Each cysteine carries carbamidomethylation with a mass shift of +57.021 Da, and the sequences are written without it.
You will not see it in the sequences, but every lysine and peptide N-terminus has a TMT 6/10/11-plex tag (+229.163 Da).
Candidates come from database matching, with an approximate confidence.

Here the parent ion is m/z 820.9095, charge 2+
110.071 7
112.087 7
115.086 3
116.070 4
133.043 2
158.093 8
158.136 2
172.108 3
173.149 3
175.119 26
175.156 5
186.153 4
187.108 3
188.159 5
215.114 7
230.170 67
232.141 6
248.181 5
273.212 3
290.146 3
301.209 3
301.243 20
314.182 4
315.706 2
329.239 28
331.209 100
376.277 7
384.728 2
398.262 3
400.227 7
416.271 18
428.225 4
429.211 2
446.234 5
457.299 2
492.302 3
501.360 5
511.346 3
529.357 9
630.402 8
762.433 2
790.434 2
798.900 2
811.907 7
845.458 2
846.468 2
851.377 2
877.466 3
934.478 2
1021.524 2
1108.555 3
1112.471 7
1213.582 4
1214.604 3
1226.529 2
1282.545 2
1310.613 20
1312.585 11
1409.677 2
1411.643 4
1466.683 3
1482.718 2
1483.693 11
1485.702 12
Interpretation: VSITCSGSSSN[Deamidated]VGR 0.99
PTMs: deamidation on N11
Monoisotopic mass: 1639.8038 Da
Matched intensity: 77%
Precursor neutral mass: 1639.804 Da
Order not shown by the fragments: none
Marked peaks: 331.209 [y(3)], 230.170 [whole tag], 329.239 [b(1)], 175.119 [y(1)], 1310.613 [b(11)], 301.243 [a(1)], 416.271 [b(2)], 1312.585 [y(13)], 529.357 [b(3)], 158.093 [y(1)-NH3], 630.402 [b(4)], 1112.471 [y(11)], 215.114 [y(2)-NH3], 811.907 [precursor-H2O^2+], 112.087 [imm(R-NH3)], 232.141 [y(2)], 446.234 [y(4)], 501.360 [a(3)], 314.182 [y(3)-NH3], 428.225 [y(4)-H2O], 1466.683 [b(13)], 1108.555 [b(9)], 398.262 [b(2)-H2O], 511.346 [b(3)-H2O], 877.466 [b(6)], 133.043 [imm(C(cam))], 790.434 [b(5)], 934.478 [b(7)], 1021.524 [b(8)], 762.433 [a(5)], 429.211 [y(4)-NH3], 851.377 [y(9)], 1409.677 [b(12)]

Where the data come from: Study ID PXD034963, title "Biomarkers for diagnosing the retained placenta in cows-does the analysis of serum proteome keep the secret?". Species of origin: Bos taurus. Sample conditions: material: serum; time: 12-24 h after calving; mixed groups: retained placenta and physiologic puerperium samples plus pooled internal standard. Proteins were proteolysed with trypsin. Spectra were acquired on Q Exactive.